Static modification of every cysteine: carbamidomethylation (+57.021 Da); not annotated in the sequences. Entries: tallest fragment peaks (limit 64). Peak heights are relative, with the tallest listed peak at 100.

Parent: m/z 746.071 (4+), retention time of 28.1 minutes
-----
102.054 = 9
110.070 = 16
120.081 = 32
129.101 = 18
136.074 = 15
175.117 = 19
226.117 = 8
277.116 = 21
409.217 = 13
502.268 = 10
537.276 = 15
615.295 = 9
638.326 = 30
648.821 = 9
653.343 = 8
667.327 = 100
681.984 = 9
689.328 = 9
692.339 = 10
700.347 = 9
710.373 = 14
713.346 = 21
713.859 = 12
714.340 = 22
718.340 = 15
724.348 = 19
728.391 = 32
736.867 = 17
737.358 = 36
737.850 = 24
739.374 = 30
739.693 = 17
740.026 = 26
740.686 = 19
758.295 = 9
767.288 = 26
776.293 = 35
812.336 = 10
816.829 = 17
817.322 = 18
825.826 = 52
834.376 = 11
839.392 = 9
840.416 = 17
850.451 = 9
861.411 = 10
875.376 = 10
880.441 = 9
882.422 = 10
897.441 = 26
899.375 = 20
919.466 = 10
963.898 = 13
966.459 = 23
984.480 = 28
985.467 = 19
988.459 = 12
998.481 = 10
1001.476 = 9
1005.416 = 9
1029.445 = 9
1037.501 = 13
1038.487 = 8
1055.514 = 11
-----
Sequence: ECKEAYHEGECSAVFEASGTTTQAYR
Confidence: 90%
Close rivals: none
Calculated mass: 2980.2604 Da
Explained intensity: 44%
Bonds covered: 12 of 25
Observed mass: 2980.255 Da
Assignments: 175.117 y1; 409.217 y3; 537.276 y4; 638.326 y5; 739.374 y6; 840.416 y7; 897.441 y8; 984.480 y9; 1055.514 y10; 776.293 b13 2+; 825.826 b14 2+; 899.375 b15 2+; 963.898 b16 2+; 966.459 y9-H2O; 1037.501 y10-H2O; 1038.487 y10-NH3; 767.288 b13-H2O 2+; 816.829 b14-H2O 2+; 817.322 b14-NH3 2+; 102.054 a1; 277.116 int(FE); 110.070 imm. H; 120.081 imm. F; 136.074 imm. Y

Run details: Fragmentation method: HCD. Source: synthetic peptides.